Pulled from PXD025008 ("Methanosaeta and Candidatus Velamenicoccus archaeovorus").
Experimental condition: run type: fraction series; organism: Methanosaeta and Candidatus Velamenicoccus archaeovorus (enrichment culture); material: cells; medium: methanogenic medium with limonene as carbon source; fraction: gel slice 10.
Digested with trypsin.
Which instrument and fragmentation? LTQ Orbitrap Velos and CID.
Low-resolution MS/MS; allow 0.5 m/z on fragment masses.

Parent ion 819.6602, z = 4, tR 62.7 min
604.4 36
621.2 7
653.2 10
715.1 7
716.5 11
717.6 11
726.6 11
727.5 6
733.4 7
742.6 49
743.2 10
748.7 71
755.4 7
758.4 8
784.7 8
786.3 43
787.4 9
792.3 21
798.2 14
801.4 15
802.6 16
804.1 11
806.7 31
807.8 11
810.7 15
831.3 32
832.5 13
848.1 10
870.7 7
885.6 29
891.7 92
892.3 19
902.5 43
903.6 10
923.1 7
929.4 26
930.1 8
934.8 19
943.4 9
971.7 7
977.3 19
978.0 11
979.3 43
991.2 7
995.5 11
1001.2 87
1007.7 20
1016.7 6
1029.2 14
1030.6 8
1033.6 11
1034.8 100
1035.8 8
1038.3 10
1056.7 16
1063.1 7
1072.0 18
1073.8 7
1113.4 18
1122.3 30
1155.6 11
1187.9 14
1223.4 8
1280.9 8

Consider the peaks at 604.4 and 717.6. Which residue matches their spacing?
The gap comes to 113.2. The residue that fits is leucine or isoleucine (L/I), residue mass 113.1.

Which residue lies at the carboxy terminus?
The residue is arginine (R).

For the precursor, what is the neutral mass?
The value is 3274.612 Da, the product of (m/z − 1.00728) and 4.

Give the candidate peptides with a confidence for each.
1. VEIGKDEVVITGMDKENVGQTMANIEQATR	99%

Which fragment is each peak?
  604.4 y5
  717.6 y6
  902.5 y8
  1033.6 y9
  929.4 b17^2
  979.3 b18^2
  653.2 b18^3
  1007.7 b19^2
  1072.0 b20^2
  1122.3 b21^2
  748.7 b21^3
  1187.9 b22^2
  792.3 b22^3
  1223.4 b23^2
  891.7 b25^3
  934.8 b26^3
  1001.2 b28^3
  1034.8 b29^3
  831.3 y7 or y15^2
  903.6 y8 M+1

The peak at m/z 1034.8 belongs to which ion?
The signal at m/z 1034.8 is annotated b29^3: the first 29 residues (VEIGKDEVVITGMDKENVGQTMANIEQAT), charge 3+.

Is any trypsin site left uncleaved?
Cleavage was missed after K5 and K15, for a total of 2.

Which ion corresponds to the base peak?
The peak at m/z 1034.8 belongs to b29^3, i.e. the first 29 residues (VEIGKDEVVITGMDKENVGQTMANIEQAT), charge 3+.

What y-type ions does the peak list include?
y5, y6, y8 and y9.